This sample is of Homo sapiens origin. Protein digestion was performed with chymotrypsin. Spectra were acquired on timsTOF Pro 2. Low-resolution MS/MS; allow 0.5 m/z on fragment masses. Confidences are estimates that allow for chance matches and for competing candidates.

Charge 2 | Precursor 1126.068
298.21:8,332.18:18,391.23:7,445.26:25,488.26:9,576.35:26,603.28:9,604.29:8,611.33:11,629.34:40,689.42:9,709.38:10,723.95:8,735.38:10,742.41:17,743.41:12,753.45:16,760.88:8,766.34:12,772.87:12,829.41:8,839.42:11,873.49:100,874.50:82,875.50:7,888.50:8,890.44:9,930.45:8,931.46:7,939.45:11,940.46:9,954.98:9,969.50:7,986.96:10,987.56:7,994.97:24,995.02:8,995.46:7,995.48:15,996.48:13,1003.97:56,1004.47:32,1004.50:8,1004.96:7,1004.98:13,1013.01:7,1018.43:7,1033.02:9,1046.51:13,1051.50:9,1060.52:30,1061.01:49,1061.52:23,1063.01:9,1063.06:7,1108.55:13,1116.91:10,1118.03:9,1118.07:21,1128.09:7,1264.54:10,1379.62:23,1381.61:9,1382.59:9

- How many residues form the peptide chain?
  It has 20 residues.

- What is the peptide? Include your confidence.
  TSIGEDYDERVLPSITTEIL (confidence 99%)

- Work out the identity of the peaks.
  576.35 y5, 689.42 y6, 873.49 y8, 488.26 b5, 603.28 b6, 766.34 b7, 1003.97 b18^2+, 1061.01 b19^2+, 969.50 y9-NH3, 1116.91 prec-H2O^2+

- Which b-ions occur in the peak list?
  b5, b6, b7, b18 and b19.

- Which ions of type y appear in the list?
  y5, y6 and y8.

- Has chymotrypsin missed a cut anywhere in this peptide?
  Total missed: 1 (after Y7).

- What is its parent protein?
  Prohibitin 1 (PHB1, P35232), residues 108 to 127.